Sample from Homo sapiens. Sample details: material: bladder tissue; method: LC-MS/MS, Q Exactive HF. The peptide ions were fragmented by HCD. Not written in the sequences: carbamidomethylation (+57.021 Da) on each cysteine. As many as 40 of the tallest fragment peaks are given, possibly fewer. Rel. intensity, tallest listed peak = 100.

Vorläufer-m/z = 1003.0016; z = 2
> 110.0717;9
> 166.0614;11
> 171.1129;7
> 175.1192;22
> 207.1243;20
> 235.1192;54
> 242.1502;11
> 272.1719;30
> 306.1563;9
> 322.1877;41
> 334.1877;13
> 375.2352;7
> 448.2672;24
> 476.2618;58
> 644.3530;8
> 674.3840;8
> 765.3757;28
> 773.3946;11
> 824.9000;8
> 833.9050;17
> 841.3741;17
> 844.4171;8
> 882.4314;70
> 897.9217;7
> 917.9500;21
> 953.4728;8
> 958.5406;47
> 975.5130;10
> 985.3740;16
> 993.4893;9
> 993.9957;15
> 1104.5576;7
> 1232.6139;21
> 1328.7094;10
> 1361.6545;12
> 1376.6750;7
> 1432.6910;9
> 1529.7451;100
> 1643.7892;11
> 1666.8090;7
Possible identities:
1. VAAPHPAEGAETAEAVELSR [99%]
Mods: none
Formula: C85H137N25O31
Calculated mass: 2003.9912 Da
Mass error: -1.3 ppm
Intensity explained: 72%
Backbone bonds with an ion: 13 of 19
Protein match: Dynein axonemal assembly factor 5 (DNAAF5, Q86Y56)
Protein positions: 10-29
Protein's organism: Homo sapiens
Precursor neutral mass: 2003.989 Da
Order taken from the database: G9-A10, T12-E14, A15-E17, L18-S19
Ions assigned: y15 at 1529.7451, y17++ at 882.4314, b5 at 476.2618, int(PH) at 235.1192, y15++ at 765.3757, a5 at 448.2672, y1 at 175.1192, y18++ at 917.9500, y12 at 1232.6139, int(PH-CO) at 207.1243, y16++ at 833.9050, parent-H2O++ at 993.9957, y13 at 1361.6545, b3 at 242.1502, b8 at 773.3946, y9 at 975.5130, int(APH) at 306.1563, imm(H) at 110.0717, y14 at 1432.6910, y6 at 674.3840, y16-H2O++ at 824.9000, y19++ at 953.4728, b7 at 644.3530, y10 at 1104.5576, y16 at 1666.8090, b2 at 171.1129, y3 at 375.2352